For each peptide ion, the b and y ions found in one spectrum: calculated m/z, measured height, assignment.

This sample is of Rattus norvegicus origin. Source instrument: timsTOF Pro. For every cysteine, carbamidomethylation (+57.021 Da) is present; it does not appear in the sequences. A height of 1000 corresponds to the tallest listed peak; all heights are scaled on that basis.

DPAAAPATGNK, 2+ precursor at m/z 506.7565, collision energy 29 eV
213.0870/685 b2
261.1557/219 y2
284.1241/423 b3
318.1772/135 y3
355.1612/254 b4
419.2249/177 y4
426.1983/615 b5
523.2511/235 b6
587.3148/1000 y6
594.2882/312 b7
658.3519/819 y7
695.3359/196 b8
729.3890/881 y8
800.4261/442 y9
897.4789/319 y10

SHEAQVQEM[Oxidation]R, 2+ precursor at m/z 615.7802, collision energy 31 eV
225.0982/480 b2
354.1408/1000 b3
553.2365/335 b5
579.2555/341 y4
780.3635/313 b7
806.3825/357 y6
877.4196/402 y7
1006.4622/330 y8

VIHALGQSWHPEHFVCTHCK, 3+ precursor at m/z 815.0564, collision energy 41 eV
307.1435/634 y2
350.2187/512 b3
421.2558/1000 b4
444.2024/577 y3
534.3398/521 b5
545.2501/577 y4
565.2987/748 b10^2
657.7896/618 y10^2
678.3464/699 b12^2
705.2807/528 y5
719.4199/81 b7
726.3190/471 y11^2
746.8759/521 b13^2
804.3491/528 y6
806.4519/276 b8
819.3586/870 y12^2
955.4147/545 y15^2
992.5312/81 b9
1011.9567/748 y16^2
1047.4752/683 y17^2
1088.4764/471 y8
1116.0048/471 y18^2
1129.5901/228 b10
1314.5718/439 y10

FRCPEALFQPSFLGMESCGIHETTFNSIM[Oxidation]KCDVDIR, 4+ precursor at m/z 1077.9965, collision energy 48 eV
288.2030/503 y2
453.2291/791 y7^2
464.2075/405 b3
575.2791/1000 b9^2
617.3253/549 y5
623.8055/490 b10^2
690.3028/340 b5
740.8557/536 b12^2
761.3399/353 b6
777.3560/379 y6
825.9085/529 b14^2
874.4240/235 b7
905.4509/477 y7
955.9500/359 b16^2
991.4589/451 y16^2
999.4661/569 b17^2
1021.4924/830 b8
1052.4863/255 y8
1079.4813/797 b18^2
1149.5510/444 b9
1165.5704/170 y9
1200.0431/163 y20^2
1233.0636/510 b21^2
1264.5643/78 y21^2
1333.6357/124 b11
1358.5953/412 y23^2
1398.6326/222 b24^2
1488.6715/392 y25^2
1532.1876/458 y26^2

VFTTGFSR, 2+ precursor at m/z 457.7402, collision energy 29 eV
247.1441/133 b2
262.1510/100 y2
348.1918/104 b3
409.2194/79 y3
449.2395/125 b4
466.2408/324 y4
567.2885/228 y5
668.3362/1000 y6
815.4046/471 y7

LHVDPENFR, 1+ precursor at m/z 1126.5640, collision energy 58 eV
251.1503/474 b2
465.2456/250 b4
662.3256/1000 y5
691.3409/295 b6
777.3526/359 y6
952.4523/58 b8

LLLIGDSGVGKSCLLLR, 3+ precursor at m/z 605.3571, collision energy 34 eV
288.2030/973 y2
340.2595/504 b3
401.2871/514 y3
527.3188/522 b11^2
551.8237/910 y10^2
595.3397/604 y11^2
652.8532/712 y12^2
674.4018/423 y5
681.3639/919 y13^2
737.9059/757 y14^2
761.4338/423 y6
794.4480/1000 y15^2
850.9900/585 y16^2
889.5288/892 y7
946.5502/549 y8
1045.6187/396 y9
1189.6721/450 y11
1361.7206/243 y13

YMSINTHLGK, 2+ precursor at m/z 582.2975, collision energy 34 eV
317.2183/301 y3
382.1431/263 b3
454.2773/188 y4
555.3250/290 y5
669.3679/850 y6
782.4519/296 y7
847.3767/231 b7
869.4839/1000 y8
960.4608/59 b8
1000.5244/500 y9